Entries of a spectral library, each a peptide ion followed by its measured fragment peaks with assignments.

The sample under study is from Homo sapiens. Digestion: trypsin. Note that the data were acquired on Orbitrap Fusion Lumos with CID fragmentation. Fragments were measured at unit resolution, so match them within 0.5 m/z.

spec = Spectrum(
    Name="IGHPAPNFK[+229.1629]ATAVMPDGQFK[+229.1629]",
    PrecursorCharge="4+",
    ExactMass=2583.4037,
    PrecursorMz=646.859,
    mz=np.array([317.4,339.3,353.2,376.2,452.0,460.8,512.0,517.2,522.4,523.3,524.3,526.4,530.4,537.3,540.9,546.4,549.8,555.7,581.3,588.2,590.3,596.3,597.6,611.1,614.6,615.6,616.5,620.0,621.6,624.6,625.6,626.4,627.5,628.9,630.5,631.7,634.8,638.0,651.3,672.6,677.4,678.8,682.2,683.5,688.2,705.4,708.4,717.6,731.1,737.2,767.6,795.0,823.5,824.4,832.9,833.5,902.5,920.5,921.5,939.0,940.7,960.5,967.6,1031.7]),
    intensity=np.array([5,6,27,34,26,88,5,4,4,44,7,16,8,20,4,13,12,48,4,7,4,6,4,4,7,5,6,4,6,5,13,13,8,5,4,7,7,15,4,4,4,5,14,8,52,12,9,4,10,29,26,4,7,5,100,56,8,28,8,5,34,6,7,4]),
    label=["","","","y1","","y6++","","","","y2","y2 isotope","y7++","","","","","","b14+++","","","","","","","","","","","","","","b16+++","","","","","","","y3","","","","b11++ or b18-H2O+++","","b18+++","","y4","","","b19+++","b13++","","y5","","b14++","","y6-H2O","y6","y6 isotope","b16++","y13-H2O++","","b17++","b18++"]
)
Probability correct: 99%

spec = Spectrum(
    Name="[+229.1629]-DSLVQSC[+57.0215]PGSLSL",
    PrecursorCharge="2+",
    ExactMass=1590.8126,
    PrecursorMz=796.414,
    mz=np.array([272.2,337.2,376.3,401.1,424.2,463.3,475.2,514.2,545.3,555.3,573.3,576.3,587.3,597.2,615.3,621.8,630.8,644.4,669.4,678.3,681.6,687.3,696.4,712.5,713.9,716.6,717.5,721.9,730.8,733.4,741.9,750.5,760.5,764.4,765.4,769.2,771.2,772.4,773.6,775.1,776.2,778.3,779.5,780.4,781.6,787.4,820.4,859.4,874.5,936.6,948.4,977.5,1001.4,1019.5,1020.6,1047.4,1078.5,1129.5,1191.5,1216.5,1242.5,1260.5,1354.7,1373.6]),
    intensity=np.array([3,5,7,8,3,7,3,7,9,6,65,3,11,7,7,10,10,28,3,63,4,11,19,5,4,3,3,11,29,11,7,3,3,13,4,4,4,23,3,7,5,19,7,13,3,21,9,13,4,5,20,24,4,100,4,7,16,4,5,4,4,7,4,3]),
    label=["","","","","","","","","b3","y6-H2O","y6","","","","","","","b4","","","","","","","","","","","","y7","","","","","","","","b5","b5 isotope","","","","","","","precursor-H2O++","y8","b6","","","y9","","b7-H2O","b7","b7 isotope","y10","","","","","b10-H2O","b10","","b11"]
)
Probability correct: 99%

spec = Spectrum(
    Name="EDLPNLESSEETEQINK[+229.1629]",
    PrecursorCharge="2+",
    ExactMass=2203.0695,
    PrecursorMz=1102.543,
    mz=np.array([376.3,437.2,454.2,473.3,490.3,523.3,541.3,551.2,583.2,603.4,664.3,665.4,682.3,714.4,731.4,793.4,794.5,811.4,860.5,880.4,886.3,898.4,906.1,915.1,915.8,923.9,924.8,961.5,971.3,980.5,1072.5,1075.9,1084.6,1085.4,1090.6,1201.6,1219.6,1225.4,1243.5,1306.6,1308.4,1326.5,1344.6,1357.6,1375.6,1376.6,1393.6,1394.3,1437.5,1455.5,1473.5,1504.7,1522.7,1583.6,1601.6,1635.8,1678.7,1696.7,1697.8,1714.7,1715.8,1749.8,1828.7,1846.8]),
    intensity=np.array([8,3,11,3,28,3,2,5,2,17,12,2,5,3,20,6,2,10,17,4,3,3,4,23,3,100,4,29,3,22,5,3,7,2,12,2,18,3,9,27,2,3,6,9,6,3,65,5,3,4,9,7,37,3,8,9,3,9,3,16,2,3,7,2]),
    label=["y1","b4-H2O","","y2-NH3","y2","","a5","b5-H2O","","y3","b6-H2O","","b6","y4-NH3","y4","b7-H2O","b7-H2O isotope","b7","y5","b8-H2O","","b8","","y14-H2O++","","y14++","","y6","","y15++","y7-H2O","","","","y7","y8-H2O","y8","","b11","y9","","b12-H2O","b12","","y10-H2O","","y10","","","b13-H2O","b13","y11-H2O","y11","b14-H2O","b14","y12","","b15-H2O","","b15","b15 isotope","y13","b16","y14"]
)
Probability correct: 99%